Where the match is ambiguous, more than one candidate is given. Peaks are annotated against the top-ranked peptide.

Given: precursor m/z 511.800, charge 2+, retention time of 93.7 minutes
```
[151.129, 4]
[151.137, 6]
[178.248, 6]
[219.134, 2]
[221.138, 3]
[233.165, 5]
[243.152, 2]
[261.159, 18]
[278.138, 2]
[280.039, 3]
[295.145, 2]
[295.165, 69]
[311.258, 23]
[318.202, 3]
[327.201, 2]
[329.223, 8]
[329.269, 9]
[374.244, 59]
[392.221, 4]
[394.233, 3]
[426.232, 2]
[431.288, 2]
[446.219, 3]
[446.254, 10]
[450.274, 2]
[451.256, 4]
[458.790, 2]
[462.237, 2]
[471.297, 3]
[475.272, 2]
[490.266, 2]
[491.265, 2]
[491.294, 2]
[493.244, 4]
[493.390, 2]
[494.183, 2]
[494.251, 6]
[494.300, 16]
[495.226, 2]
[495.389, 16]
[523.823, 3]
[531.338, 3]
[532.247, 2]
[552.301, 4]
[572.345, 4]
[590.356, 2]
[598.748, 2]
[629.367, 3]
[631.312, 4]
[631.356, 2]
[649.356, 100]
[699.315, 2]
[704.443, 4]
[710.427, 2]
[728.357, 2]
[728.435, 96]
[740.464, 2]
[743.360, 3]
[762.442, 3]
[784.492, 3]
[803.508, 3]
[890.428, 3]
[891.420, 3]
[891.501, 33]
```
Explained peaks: 649.356 = y6, 728.435 = b7, 295.165 = y2, 374.244 = b3, 891.501 = b8, 261.159 = b2, 233.165 = a2, 572.345 = b5, 451.256 = y4, 552.301 = y5, 471.297 = b4, 629.367 = b6, 762.442 = y7, 394.233 = y3, 243.152 = b2-H2O, 710.427 = b7-H2O
Top hit: FLLPTGVYL - 0.99
Modified residues: none
Elemental formula: C52H79N9O12
Bond coverage: 7 of 8
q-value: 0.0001
Protein: Phosphatidylinositol 4,5-bisphosphate 3-kinase catalytic subunit delta isoform (PIK3CD, O00329)
Location: 24-32
Taxon: Homo sapiens

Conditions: Organism of origin: Homo sapiens. Sample conditions: material: CD34-enriched hematopoietic progenitor cells from mobilized blood; clinical group: benign (no hematological malignancy); extract: HLA class I peptides (W6/32 immunoaffinity); method: nano-LC-MS/MS, Orbitrap Fusion Lumos, CID, positive. Take into account that no protease digestion was applied to these peptides. Peptides were fragmented with CID.